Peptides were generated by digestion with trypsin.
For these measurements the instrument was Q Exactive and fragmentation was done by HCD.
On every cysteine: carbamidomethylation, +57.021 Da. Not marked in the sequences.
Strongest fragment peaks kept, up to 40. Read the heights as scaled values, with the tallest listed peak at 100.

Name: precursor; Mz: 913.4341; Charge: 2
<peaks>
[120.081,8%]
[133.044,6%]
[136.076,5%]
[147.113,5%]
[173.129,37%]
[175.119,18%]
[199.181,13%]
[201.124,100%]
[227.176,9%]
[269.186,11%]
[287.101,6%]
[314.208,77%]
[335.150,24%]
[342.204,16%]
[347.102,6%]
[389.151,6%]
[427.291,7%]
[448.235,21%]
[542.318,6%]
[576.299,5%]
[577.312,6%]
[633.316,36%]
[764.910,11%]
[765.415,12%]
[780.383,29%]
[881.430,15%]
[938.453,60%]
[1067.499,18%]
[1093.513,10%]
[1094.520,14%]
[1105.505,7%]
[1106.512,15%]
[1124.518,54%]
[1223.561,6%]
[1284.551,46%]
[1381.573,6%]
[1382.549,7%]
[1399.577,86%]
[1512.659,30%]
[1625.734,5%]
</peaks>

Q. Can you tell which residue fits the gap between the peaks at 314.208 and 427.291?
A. Observed difference: 113.083. Matching residue: leucine or isoleucine (L/I). Residue mass: 113.084.

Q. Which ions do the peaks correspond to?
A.
- 175.119: y1 +R
- 335.150: y2 +C
- 448.235: y3 +L
- 633.316: y5 +GQ
- 780.383: y6 +F
- 881.430: y7 +T
- 938.453: y8 +G
- 1067.499: y9 +E
- 1124.518: y10 +G
- 1284.551: y11 +C
- 1399.577: y12 +D
- 1512.659: y13 +L
- 1625.734: y14 +L
- 201.124: b2 +SL
- 314.208: b3 +L
- 427.291: b4 +L
- 542.318: b5 +D
- 1106.512: y10-H2O
- 1381.573: y12-H2O
- 1382.549: y12-NH3
- 173.129: a2
- 199.181: internal LL-CO
- 227.176: internal LL
- 342.204: internal LLD
- 347.102: internal CGE
- 389.151: internal LDC
- 120.081: imm F
- 133.044: imm C(cam)

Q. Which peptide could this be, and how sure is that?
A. SLLLDCGEGTFGQLCR
Reliability: confident, 99%

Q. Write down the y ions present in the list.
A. y1, y2, y3, y5, y6, y7, y8, y9, y10, y11, y12, y13 and y14.